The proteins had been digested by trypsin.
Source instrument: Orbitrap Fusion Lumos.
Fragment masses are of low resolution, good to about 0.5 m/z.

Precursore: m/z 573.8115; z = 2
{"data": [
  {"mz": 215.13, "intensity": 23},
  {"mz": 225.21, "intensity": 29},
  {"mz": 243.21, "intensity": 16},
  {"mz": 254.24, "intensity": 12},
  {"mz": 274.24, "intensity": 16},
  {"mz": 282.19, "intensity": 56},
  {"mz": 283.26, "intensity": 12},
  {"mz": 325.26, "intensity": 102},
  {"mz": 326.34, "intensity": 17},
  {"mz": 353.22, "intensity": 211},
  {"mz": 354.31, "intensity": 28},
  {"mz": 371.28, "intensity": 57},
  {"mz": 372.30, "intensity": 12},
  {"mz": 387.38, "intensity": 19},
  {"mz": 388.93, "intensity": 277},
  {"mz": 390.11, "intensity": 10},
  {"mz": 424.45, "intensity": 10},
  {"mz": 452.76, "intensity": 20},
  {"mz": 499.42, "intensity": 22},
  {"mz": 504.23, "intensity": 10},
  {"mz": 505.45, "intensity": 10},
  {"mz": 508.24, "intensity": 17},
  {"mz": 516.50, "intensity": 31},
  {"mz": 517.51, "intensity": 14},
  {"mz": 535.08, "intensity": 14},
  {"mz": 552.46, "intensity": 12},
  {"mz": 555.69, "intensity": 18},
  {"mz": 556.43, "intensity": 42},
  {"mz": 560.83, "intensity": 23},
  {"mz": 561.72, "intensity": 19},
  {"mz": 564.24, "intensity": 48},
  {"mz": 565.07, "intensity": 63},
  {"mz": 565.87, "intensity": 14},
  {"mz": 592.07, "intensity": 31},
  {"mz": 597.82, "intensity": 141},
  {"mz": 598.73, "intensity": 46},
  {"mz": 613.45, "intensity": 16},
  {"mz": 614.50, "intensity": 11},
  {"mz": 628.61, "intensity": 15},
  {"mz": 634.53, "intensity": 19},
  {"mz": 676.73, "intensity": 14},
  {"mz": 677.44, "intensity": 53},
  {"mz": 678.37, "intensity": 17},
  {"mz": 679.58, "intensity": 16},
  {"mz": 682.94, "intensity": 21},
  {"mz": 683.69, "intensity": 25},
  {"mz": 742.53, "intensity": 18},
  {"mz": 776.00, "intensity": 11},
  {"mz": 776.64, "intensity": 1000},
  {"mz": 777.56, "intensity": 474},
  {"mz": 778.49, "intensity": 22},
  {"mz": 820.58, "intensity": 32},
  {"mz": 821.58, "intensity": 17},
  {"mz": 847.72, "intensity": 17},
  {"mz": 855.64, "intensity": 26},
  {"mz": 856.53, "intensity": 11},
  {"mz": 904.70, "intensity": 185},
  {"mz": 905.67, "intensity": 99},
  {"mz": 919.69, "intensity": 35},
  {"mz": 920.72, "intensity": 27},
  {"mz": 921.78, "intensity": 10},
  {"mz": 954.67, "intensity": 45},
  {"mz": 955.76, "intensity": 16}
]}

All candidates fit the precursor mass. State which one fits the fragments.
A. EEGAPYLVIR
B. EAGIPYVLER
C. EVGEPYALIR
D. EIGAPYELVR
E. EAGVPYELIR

Choice D (EIGAPYELVR). Matches among the b and y ions: 1 for A, 5 for B, 0 for C, 12 for D and 0 for E.

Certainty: very strong
Assignments:
225.21,b2-H2O
282.19,b3-H2O
353.22,b4-H2O
354.31,b4-H2O 13C
371.28,b4
372.30,b4 13C
388.93,y6^2
499.42,y4-NH3
516.50,y4
517.51,y4 13C
565.07,parent-H2O^2
776.64,y6
777.56,y6 13C
855.64,b8-H2O
856.53,b8-H2O 13C
904.70,y8
905.67,y8 13C
954.67,b9-H2O
955.76,b9-H2O 13C